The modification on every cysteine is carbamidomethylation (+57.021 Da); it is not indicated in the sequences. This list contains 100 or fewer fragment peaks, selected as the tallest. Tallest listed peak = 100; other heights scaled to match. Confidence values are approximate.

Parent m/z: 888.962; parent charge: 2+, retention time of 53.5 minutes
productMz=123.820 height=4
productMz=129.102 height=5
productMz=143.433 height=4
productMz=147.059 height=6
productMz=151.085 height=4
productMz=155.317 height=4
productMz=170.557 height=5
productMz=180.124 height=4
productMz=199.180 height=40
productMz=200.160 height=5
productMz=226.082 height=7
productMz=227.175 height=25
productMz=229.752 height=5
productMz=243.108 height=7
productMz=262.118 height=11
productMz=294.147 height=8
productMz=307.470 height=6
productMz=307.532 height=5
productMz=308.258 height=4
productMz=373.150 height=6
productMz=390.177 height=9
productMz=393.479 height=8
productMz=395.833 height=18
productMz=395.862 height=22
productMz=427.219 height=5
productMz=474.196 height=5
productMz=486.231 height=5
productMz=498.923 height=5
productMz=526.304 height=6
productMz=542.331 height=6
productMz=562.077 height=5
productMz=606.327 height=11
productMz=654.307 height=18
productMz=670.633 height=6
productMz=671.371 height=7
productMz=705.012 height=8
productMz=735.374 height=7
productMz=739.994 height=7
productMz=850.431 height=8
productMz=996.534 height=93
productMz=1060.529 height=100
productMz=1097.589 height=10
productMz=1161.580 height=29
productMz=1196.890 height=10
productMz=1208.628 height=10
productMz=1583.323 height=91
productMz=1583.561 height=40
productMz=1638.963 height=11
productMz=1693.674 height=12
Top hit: IIFNQTPEVEAQIM[+15.9949]K
Posterior probability: 90%
Not ruled out: n/a
Mods: oxidation on M14
Formula: C79H129N19O25S
Backbone bonds with an ion: 6 of 14
Observed mass: 1775.909 Da
Order taken from the database: F3-Q5, P7-V9, A11-I13, M14-K15
Peak identities:
y2 +M[+15.9949]K: 294.15
y5 +AQI: 606.33
y6 +E: 735.37
y9 +PEV: 1060.53
y10 +T: 1161.58
b2 +II: 227.18
y1-18: 129.10
y5-64: 542.33
y6-64: 671.37
y9-64: 996.53
y10-64: 1097.59
a2: 199.18
internal FNQ: 390.18
internal TPEV: 427.22
internal PEVEAQ: 654.31

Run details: Sample from Schistosoma mansoni. The sample: material: esophageal fragment of adult worm; time: adult, 45 days after mouse infection. Proteolysis was carried out with trypsin. Instrument used: Q Exactive HF.